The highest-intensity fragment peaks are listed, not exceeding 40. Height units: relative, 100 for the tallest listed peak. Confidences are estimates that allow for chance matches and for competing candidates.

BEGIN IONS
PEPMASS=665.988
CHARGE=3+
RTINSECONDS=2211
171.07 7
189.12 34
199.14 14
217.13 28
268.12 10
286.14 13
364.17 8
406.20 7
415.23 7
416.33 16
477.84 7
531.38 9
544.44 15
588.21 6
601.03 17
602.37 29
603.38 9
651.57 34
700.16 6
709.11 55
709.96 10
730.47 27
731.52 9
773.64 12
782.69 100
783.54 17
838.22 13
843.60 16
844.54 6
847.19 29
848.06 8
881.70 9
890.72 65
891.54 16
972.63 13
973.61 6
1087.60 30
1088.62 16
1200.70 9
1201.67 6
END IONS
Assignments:
416.33 → y4
531.38 → y5 +D
602.37 → y6 +A
730.47 → y7 +K
843.60 → y8 +L
972.63 → y9 +E
1087.60 → y10 +D
544.44 → y10²⁺
1200.70 → y11 +L
601.03 → y11²⁺
651.57 → y12²⁺ +T
709.11 → y13²⁺ +D
782.69 → y14²⁺ +F
847.19 → y15²⁺ +E
890.72 → y16²⁺ +S
217.13 → b2 +DT
477.84 → y9-H2O²⁺
700.16 → y13-H2O²⁺
773.64 → y14-H2O²⁺
838.22 → y15-H2O²⁺
881.70 → y16-H2O²⁺
199.14 → b2-H2O
286.14 → b3-H2O
415.23 → b4-H2O
189.12 → a2
603.38 → y6 M+1
731.52 → y7 M+1
844.54 → y8 M+1
973.61 → y9 M+1
1088.62 → y10 M+1
1201.67 → y11 M+1
Peptide candidates:
#1 DTSEFDTLDELKADVAAR | very high, 99%
Backbone bonds with an ion: 13 of 17

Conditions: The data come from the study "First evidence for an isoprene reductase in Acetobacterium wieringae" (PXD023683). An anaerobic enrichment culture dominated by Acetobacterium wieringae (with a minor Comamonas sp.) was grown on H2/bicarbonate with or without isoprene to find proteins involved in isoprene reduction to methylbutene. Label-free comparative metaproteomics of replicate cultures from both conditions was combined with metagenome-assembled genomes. Peptides were generated by digestion with trypsin. Measured on Orbitrap Fusion Lumos (HCD). MS2 resolution: low (0.5 m/z tolerance).